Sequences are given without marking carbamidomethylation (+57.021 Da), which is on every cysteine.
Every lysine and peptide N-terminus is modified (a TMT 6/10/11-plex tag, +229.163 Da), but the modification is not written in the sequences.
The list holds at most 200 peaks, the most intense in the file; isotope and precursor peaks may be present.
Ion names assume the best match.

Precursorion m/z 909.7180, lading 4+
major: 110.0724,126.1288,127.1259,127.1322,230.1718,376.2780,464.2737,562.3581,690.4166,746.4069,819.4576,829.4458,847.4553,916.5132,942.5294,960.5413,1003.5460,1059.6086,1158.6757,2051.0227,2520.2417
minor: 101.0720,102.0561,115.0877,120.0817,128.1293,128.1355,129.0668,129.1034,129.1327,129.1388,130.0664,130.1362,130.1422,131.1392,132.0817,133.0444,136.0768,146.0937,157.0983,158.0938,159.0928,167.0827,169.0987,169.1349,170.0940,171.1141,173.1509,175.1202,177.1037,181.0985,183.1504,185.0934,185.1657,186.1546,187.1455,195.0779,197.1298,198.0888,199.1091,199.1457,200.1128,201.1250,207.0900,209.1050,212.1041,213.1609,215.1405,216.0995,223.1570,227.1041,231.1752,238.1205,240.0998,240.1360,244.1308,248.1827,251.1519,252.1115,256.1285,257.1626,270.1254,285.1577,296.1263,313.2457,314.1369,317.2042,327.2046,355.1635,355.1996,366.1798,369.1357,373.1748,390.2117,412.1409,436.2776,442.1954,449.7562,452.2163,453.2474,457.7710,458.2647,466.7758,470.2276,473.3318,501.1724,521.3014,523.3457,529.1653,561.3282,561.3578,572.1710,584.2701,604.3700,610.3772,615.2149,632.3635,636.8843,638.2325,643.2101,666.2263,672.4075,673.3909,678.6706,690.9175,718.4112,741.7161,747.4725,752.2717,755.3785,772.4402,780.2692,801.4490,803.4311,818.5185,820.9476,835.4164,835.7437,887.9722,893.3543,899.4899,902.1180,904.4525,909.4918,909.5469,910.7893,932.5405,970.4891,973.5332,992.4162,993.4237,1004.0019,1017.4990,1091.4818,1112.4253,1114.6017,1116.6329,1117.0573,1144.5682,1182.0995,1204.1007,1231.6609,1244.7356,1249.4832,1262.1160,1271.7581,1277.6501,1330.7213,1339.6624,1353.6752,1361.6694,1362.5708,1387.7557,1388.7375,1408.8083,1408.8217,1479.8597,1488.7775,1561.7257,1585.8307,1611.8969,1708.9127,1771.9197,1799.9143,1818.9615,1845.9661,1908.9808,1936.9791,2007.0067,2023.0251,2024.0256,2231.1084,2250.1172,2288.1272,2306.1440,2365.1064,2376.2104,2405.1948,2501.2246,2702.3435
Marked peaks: {"101.0720": "immonium Q", "102.0561": "immonium E", "110.0724": "immonium H", "120.0817": "immonium F", "126.1288": "tag reporter", "127.1259": "tag reporter", "127.1322": "tag reporter", "128.1293": "tag reporter", "128.1355": "tag reporter", "129.1034": "internal GV-CO", "129.1327": "tag reporter", "129.1388": "tag reporter", "130.1362": "tag reporter", "130.1422": "tag reporter", "131.1392": "tag reporter", "133.0444": "immonium C(cam)", "157.0983": "internal GV", "159.0928": "immonium W", "167.0827": "internal SP-H2O", "169.0987": "internal PA", "171.1141": "internal PT-CO", "181.0985": "internal PT-H2O", "185.0934": "internal SP", "185.1657": "internal IV-CO", "187.1455": "internal TI-CO", "197.1298": "internal TI-H2O", "198.0888": "internal NT-H2O", "199.1091": "internal PT", "199.1457": "internal VV", "200.1128": "internal PT isotope", "201.1250": "internal LS", "209.1050": "internal HA", "212.1041": "internal NP", "213.1609": "internal IV", "215.1405": "internal TI", "216.0995": "internal NT", "223.1570": "internal LH-CO", "227.1041": "internal PE", "230.1718": "cleaved tag", "231.1752": "cleaved tag isotope", "238.1205": "internal PTG-H2O", "251.1519": "internal LH", "252.1115": "internal HN", "256.1285": "internal PTG", "296.1263": "internal SPE-H2O", "314.1369": "internal SPE", "317.2042": "b(1)", "355.1635": "internal PEQ", "355.1996": "internal PTGV", "369.1357": "internal HAC", "373.1748": "internal TGVD", "376.2780": "y(1)", "412.1409": "internal CHN", "436.2776": "a(2)", "442.1954": "internal SPEQ", "449.7562": "y(5)-H2O^2+", "464.2737": "b(2)", "470.2276": "internal PTGVD", "529.1653": "internal HACC", "561.3282": "b(3)", "562.3581": "y(2)", "572.1710": "internal CCHN", "604.3700": "a(4)", "632.3635": "b(4)", "672.4075": "y(3)-H2O", "673.3909": "y(3)-NH3", "690.4166": "y(3)", "718.4112": "a(5)", "746.4069": "b(5)", "801.4490": "y(4)-H2O", "819.4576": "y(4)", "829.4458": "b(6)-H2O", "847.4553": "b(6)", "899.4899": "y(5)-NH3", "916.5132": "y(5)", "932.5405": "a(7)", "942.5294": "b(7)-H2O", "960.5413": "b(7)", "1003.5460": "y(6)", "1017.4990": "b(16)-NH3^2+", "1059.6086": "b(8)", "1116.6329": "y(7)", "1144.5682": "b(19)-H2O^2+", "1158.6757": "b(9)", "1231.6609": "y(8)", "1271.7581": "b(10)", "1330.7213": "y(9)", "1387.7557": "y(10)", "1408.8217": "b(11)", "1479.8597": "b(12)", "1771.9197": "a(14)", "1799.9143": "b(14)", "1908.9808": "a(15)", "1936.9791": "b(15)", "2023.0251": "a(16)", "2024.0256": "a(16) isotope", "2051.0227": "b(16)", "2231.1084": "b(18)-H2O", "2288.1272": "b(19)-H2O", "2306.1440": "b(19)", "2365.1064": "y(18)", "2405.1948": "b(20)", "2520.2417": "b(21)", "2702.3435": "b(23)-H2O"}
Best candidate: SFPANTIVVLHACCHNPTGVDLSPEQWK (0.99)
Modifications: only the fixed ones; Precursor mass error: -0.0 ppm; Bond coverage: 25 of 27; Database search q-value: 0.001; Protein match: Aminotransferase (tyrB1, Q0KCH9); Protein positions: 170-197

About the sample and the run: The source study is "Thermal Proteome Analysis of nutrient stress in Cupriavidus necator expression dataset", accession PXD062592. Sample source (organism): Cupriavidus necator H16. Sample details: strain: H16; material: cells. Digestion: trypsin. MS instrument: Q Exactive. Where isotope peaks gave a fragment's charge, it was converted to its singly charged m/z.